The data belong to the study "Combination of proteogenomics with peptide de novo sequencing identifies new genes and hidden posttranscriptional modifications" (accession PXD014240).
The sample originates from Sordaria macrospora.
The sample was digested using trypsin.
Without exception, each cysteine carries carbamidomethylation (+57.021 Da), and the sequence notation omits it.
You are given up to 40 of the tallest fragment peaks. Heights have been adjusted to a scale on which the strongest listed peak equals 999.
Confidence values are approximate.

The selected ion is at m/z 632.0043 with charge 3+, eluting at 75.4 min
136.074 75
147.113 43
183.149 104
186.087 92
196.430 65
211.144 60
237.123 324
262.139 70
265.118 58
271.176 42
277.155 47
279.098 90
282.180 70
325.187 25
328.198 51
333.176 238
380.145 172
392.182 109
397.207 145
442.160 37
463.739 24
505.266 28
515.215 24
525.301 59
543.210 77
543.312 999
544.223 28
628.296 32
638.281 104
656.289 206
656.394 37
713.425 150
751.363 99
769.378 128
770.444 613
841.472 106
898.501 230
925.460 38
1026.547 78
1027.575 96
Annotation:
ion	m/z
y1	147.113
y2	262.139
y3	333.176
y5	543.312
y6	656.394
y7	713.425
y8	770.444
y9	841.472
y10	898.501
y12	1026.547
b2	265.118
b3	380.145
b4	543.210
b5	656.289
b6	769.378
b8	925.460
y5-H2O	525.301
y12-NH3²⁺	505.266
b5-H2O	638.281
b6-H2O	751.363
a2	237.123
a4	515.215
a5	628.296
internal IP-CO	183.149
internal GAG	186.087
internal IP	211.144
internal YI	277.155
internal YD	279.098
internal PIA	282.180
internal GGIP	325.187
internal DYI	392.182
internal PIAD	397.207
internal YDY	442.160
immonium Y	136.074
Candidate sequences:
  TYDYIIVGAGAGGIPIADK, 99%
Modifications: none; Chemical formula: C87H136N20O27; Calculated monoisotopic mass: 1892.9884 Da; Precursor mass error: +1.4 ppm; Explained intensity: 94%